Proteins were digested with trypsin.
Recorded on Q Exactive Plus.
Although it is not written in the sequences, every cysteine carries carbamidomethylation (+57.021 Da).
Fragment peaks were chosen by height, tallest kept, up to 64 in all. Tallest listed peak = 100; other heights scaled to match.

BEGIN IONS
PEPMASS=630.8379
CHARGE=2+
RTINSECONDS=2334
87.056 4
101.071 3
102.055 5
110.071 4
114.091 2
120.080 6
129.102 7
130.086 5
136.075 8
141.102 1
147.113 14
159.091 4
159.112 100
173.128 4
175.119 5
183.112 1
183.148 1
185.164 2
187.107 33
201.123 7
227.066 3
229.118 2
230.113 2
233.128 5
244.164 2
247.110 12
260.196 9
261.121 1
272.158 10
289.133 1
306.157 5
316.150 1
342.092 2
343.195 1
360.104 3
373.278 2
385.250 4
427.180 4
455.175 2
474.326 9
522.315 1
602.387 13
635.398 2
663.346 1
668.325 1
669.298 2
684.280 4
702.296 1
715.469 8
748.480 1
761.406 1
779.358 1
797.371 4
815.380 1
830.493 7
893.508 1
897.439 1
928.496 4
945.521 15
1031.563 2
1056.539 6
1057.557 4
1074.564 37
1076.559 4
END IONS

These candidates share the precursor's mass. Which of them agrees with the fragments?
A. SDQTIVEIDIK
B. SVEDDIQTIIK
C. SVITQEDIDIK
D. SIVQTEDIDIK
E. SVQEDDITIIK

Answer: B, SVEDDIQTIIK. The b and y ion matches total 2 for A, 11 for B, 4 for C, 3 for D and 6 for E.

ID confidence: near certain
Identified fragments: 159.112 a2; 1074.564 y9; 187.107 b2; 945.521 y8; 147.113 y1; 602.387 y5; 474.326 y4; 260.196 y2; 715.469 y6; 830.493 y7; 201.123 internal VE-CO; 129.102 y1-H2O; 130.086 y1-NH3; 102.055 immonium E; 928.496 y8-NH3; 360.104 internal EDD; 101.071 immonium Q; 342.092 internal EDD-H2O; 230.113 internal QT; 373.278 y3; 229.118 internal VE; 316.150 b3; 343.195 internal IQT